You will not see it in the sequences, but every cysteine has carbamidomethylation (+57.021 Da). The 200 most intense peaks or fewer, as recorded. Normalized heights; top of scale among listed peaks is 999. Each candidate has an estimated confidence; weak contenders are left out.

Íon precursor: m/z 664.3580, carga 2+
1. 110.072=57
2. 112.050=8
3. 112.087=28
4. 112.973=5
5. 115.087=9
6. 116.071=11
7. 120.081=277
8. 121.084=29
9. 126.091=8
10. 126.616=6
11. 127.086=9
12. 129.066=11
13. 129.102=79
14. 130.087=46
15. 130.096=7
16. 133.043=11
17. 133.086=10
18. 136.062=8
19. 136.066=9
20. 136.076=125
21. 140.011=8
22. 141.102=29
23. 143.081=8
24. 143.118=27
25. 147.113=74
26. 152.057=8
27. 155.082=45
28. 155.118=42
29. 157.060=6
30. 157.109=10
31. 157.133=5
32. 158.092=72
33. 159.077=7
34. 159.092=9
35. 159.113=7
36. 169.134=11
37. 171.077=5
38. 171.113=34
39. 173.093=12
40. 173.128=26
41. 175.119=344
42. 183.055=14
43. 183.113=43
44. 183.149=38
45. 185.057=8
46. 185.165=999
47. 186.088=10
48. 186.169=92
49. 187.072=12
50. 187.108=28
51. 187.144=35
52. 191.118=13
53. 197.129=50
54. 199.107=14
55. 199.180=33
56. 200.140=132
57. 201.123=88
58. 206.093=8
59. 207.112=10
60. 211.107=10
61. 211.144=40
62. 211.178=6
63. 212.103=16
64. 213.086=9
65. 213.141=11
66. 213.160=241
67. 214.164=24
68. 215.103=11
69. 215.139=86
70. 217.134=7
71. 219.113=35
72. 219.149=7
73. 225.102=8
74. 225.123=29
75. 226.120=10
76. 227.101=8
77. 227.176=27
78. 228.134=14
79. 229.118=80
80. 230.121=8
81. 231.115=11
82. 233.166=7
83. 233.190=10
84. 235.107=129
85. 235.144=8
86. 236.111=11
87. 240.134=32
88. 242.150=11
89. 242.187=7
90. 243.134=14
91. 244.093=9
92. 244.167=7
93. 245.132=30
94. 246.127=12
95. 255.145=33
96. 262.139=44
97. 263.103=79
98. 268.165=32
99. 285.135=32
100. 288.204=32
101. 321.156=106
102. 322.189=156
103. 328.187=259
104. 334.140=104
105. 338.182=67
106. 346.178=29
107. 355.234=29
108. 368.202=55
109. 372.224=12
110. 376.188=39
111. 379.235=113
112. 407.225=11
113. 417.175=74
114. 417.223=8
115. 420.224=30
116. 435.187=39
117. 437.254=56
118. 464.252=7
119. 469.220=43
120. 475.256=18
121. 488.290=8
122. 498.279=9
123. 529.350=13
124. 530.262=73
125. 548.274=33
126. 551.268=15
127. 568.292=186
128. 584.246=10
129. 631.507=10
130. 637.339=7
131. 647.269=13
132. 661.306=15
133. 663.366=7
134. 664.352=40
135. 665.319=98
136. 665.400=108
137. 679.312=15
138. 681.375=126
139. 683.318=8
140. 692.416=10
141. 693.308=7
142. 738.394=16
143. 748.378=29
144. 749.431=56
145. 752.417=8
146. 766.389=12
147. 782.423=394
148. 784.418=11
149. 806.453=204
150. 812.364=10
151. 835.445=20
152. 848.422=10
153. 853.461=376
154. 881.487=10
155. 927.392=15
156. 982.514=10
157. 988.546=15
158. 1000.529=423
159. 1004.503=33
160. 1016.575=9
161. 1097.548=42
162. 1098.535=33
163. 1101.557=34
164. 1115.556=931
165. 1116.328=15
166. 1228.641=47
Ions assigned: 175.12 (y1 +R), 338.18 (y2 +Y), 437.25 (y3 +V), 568.29 (y4 +M), 681.38 (y5 +L), 782.42 (y6 +T), 853.46 (y7 +A), 1000.53 (y8 +F), 1115.56 (y9 +D), 1228.64 (y10 +I), 213.16 (b2 +VI), 328.19 (b3 +D), 475.26 (b4 +F), 157.11 (y1-H2O), 158.09 (y1-NH3), 321.16 (y2-NH3), 420.22 (y3-NH3), 551.27 (y4-NH3), 835.45 (y7-H2O), 982.51 (y8-H2O), 1097.55 (y9-H2O), 1098.54 (y9-NH3), 185.17 (a2), 155.08 (internal AT-H2O), 173.09 (internal AT), 187.14 (internal TL-CO), 191.12 (internal FA-CO), 197.13 (internal TL-H2O), 201.12 (internal ID-CO), 215.14 (internal TL), 219.11 (internal FA), 229.12 (internal ID), 231.12 (internal MV), 235.11 (internal DF-CO), 245.13 (internal LM), 263.10 (internal DF), 334.14 (internal DFA), 346.18 (internal TLM), 376.19 (internal IDF), 435.19 (internal DFAT), 112.09 (immonium R-NH3), 120.08 (immonium F), 136.08 (immonium Y), 121.08 (immonium F isotope), 186.17 (a2 isotope), 214.16 (b2 isotope), 230.12 (internal ID isotope), 236.11 (internal DF-CO isotope)
Suggested sequence: VIDFATLMVYR
Posterior probability: 99%
Runners-up: none
Modified residues: none | Calculated mass: 1326.7006 Da | Intensity explained: 68% | Observed mass: 1326.701 Da | Order taken from the database: none

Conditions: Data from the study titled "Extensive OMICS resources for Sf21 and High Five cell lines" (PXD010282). Species in the dataset: Spodoptera frugiperda and Trichoplusia ni. Sample conditions: strain: Sf21; material: cells; extract: tryptic peptides, high pH reversed-phase prefractionated; method: MaxQuant Andromeda peak list, HCD FTMS. Digestion: trypsin. The peak lists were processed by MaxQuant, which moves fragments of known charge to their 1+ m/z.